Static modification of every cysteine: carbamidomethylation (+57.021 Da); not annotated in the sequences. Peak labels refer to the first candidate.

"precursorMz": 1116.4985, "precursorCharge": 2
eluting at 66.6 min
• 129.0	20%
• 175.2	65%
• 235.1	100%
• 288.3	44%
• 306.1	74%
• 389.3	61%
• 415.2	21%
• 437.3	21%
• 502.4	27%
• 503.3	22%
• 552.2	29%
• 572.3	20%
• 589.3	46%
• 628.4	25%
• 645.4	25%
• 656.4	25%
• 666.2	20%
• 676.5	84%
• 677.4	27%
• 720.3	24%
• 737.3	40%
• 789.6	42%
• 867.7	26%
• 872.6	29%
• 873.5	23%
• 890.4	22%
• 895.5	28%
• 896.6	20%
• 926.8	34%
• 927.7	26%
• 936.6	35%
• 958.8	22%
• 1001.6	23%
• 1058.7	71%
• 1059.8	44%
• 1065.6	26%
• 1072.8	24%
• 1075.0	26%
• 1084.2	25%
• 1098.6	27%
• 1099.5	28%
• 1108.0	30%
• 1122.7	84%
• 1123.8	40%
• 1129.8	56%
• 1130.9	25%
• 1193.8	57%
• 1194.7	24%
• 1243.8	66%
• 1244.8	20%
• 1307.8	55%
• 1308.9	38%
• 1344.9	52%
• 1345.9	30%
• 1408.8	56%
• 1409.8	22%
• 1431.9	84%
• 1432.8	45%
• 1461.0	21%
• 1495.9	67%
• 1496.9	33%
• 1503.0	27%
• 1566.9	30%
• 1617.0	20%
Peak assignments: {"b_2": 235.1, "y_6": 676.5, "y_10": 1122.7, "b_3": 306.1, "y_14": 1495.9, "y_1": 175.2, "y_3": 389.3, "y_11": 1193.8, "y_13": 1408.8, "y_12": 1307.8, "y_5": 589.3, "y_2": 288.3, "y_7": 789.6, "y_10 13C": 1123.8, "b_7": 737.3, "y_12 13C": 1308.9, "y_8": 936.6, "y_14 13C": 1496.9, "y_15": 1566.9, "b_5": 552.2, "y_4": 502.4, "y_6 13C": 677.4, "y_9": 1065.6, "y_11 13C": 1194.7, "b_7-NH3": 720.3, "y_13 13C": 1409.8, "b_4": 437.3, "b_6": 666.2}
Rank 1: M(ox)SAMDNASTNAGEM(ox)ISSLTLR
Reliability: probable, 95%
PTMs: oxidation on M1 and oxidation on M14; Formula: C87H150N26O36S3; Precursor mass error: -2.0 ppm; Precursor neutral mass: 2230.982 Da; Residues whose order the peaks leave open: M1-S2

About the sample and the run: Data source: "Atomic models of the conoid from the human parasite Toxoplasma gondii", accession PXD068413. The origin of the sample is Toxoplasma gondii. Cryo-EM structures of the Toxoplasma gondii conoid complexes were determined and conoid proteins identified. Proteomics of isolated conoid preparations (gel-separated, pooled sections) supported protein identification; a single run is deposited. Protein digestion was performed with trypsin. MS instrument: Orbitrap Eclipse. Fragment tolerance: 0.5 m/z.